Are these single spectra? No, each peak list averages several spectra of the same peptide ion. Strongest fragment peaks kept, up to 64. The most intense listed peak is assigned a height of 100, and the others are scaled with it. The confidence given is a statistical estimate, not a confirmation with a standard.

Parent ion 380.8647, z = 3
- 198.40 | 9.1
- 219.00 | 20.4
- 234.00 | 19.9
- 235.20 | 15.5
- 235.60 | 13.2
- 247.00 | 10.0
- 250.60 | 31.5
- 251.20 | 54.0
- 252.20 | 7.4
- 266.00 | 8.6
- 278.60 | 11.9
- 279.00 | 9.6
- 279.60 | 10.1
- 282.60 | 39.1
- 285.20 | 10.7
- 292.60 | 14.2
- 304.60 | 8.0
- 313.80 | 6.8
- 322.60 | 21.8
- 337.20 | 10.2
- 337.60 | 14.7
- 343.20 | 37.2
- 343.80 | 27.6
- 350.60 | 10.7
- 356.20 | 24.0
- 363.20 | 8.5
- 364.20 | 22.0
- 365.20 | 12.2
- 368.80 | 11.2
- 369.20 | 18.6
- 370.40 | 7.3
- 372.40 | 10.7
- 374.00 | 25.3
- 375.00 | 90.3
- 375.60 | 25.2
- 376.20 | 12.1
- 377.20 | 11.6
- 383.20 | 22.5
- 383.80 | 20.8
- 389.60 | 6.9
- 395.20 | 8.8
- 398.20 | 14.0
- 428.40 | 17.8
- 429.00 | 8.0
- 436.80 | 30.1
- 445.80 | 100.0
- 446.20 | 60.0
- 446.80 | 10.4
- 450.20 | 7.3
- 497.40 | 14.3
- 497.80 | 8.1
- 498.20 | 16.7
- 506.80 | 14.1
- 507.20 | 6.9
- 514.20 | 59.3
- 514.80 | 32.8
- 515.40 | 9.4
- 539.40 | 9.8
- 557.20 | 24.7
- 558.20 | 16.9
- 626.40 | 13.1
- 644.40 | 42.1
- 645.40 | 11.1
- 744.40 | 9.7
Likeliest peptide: IHFVSGSEHK
Est. probability: 0.99
Runners-up: -
Mods: none; Calculated monoisotopic mass: 1139.5724 Da; Backbone bonds with an ion: 6 of 9; Stretches of unproven order: G6-H9
Ion assignments:
y5 557.20
y6 644.40
y6(2+) 322.60
y7(2+) 372.40
y8(2+) 445.80
y9(2+) 514.20
y9(3+) 343.20
b2 251.20
b3 398.20
b4 497.40
b9(2+) 497.80
y6-H2O(2+) 313.80
parent-H2O(3+) 375.00
y6 13C 645.40

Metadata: Organism: Danio rerio. Note that fragmentation was by CID. The fragment scans are low resolution (about ±0.5 m/z).